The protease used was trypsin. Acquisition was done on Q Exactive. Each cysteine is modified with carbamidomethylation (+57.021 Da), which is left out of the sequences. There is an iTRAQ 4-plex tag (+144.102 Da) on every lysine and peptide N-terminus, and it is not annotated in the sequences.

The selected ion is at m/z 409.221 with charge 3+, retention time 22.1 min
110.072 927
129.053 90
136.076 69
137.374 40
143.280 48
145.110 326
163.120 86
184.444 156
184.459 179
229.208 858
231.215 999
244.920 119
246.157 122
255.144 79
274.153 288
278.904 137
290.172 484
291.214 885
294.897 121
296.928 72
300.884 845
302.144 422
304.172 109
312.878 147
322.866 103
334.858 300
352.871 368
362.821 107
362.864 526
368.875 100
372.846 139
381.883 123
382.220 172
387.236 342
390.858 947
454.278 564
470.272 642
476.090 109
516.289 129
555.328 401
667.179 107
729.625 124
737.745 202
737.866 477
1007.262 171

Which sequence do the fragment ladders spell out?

The precursor m/z of 409.221 at charge 3+ translates to a neutral mass of 1224.641 Da.

From the C-terminus, the y series, with water plus one proton (19.018) as its origin:
y1 291.214: +272.196 = K(+144.10)
y2 454.278: +163.064 = Y
y3 555.328: +101.050 = T
Interval from the last y ion to the full peptide (MH+): 670.32 = a stretch of undetermined residues

Reading the b ions from the N-terminus, with a proton (1.007) as the start:
b1 274.153: +273.146 = E with the terminal +144.10
b2 387.236: +113.083 = L/I

b 387.236 plus y 555.328 differs from the neutral mass plus two protons by 284.09 = tentatively H + M(+15.99), order unknown

Partial sequence: EL{284.09}TYK. L = Leu or Ile.

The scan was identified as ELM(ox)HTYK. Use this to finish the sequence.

284.09 = M(ox)H (calculated 284.094)
The whole peptide comes to 1224.642 Da, against 1224.641 measured.

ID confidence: confident, 99%
Fragment annotation: {"110.072": "Imm-H", "136.076": "Imm-Y", "145.110": "cleaved tag", "246.157": "a1", "274.153": "b1", "291.214": "y1", "387.236": "b2", "454.278": "y2", "470.272": "b3-CH4SO", "555.328": "y3"}